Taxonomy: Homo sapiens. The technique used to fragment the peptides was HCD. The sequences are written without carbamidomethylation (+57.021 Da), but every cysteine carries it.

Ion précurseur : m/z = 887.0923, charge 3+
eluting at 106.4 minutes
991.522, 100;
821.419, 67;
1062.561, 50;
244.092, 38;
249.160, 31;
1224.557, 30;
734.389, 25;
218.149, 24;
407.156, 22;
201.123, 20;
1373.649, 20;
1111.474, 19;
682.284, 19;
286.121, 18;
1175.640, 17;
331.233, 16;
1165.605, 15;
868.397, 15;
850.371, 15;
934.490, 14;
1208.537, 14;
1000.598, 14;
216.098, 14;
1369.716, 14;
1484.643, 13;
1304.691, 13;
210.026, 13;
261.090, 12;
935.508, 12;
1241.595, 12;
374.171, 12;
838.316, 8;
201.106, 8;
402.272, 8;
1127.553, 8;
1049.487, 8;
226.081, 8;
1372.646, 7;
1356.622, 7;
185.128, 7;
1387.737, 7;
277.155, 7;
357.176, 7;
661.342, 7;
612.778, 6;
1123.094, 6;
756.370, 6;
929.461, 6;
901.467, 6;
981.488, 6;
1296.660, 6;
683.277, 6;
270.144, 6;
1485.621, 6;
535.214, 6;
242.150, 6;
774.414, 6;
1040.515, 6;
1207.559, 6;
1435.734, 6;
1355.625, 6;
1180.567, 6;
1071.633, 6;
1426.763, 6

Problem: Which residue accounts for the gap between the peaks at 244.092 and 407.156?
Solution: Spacing 163.064 -> tyrosine (Y), residue mass 163.063.

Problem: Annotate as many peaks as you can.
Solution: 185.128 is LA internal; 201.123 is y2-17; 216.098 is a2; 218.149 is y2; 226.081 is b2-18; 242.150 is QL internal; 244.092 is b2; 261.090 is ME internal; 331.233 is y3; 357.176 is DQL internal; 402.272 is y4; 407.156 is b3; 535.214 is b4; 682.284 is b5; 734.389 is y7; 821.419 is y8; 850.371 is b7-18; 868.397 is b7; 934.490 is y9; 991.522 is y10; 1062.561 is y11; 1111.474 is b9; 1175.640 is y12; 1224.557 is b10; 1304.691 is y13; 1435.734 is y14; 1484.643 is b12

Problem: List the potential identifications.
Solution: NEYQFSVDQLMELAGLSCATAIAK
Posterior probability: 99%

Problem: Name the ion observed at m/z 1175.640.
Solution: m/z 1175.640 = y12; the last 12 residues (LAGLSCATAIAK), charge 1+.

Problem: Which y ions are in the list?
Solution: y2, y3, y4, y7, y8, y9, y10, y11, y12, y13 and y14.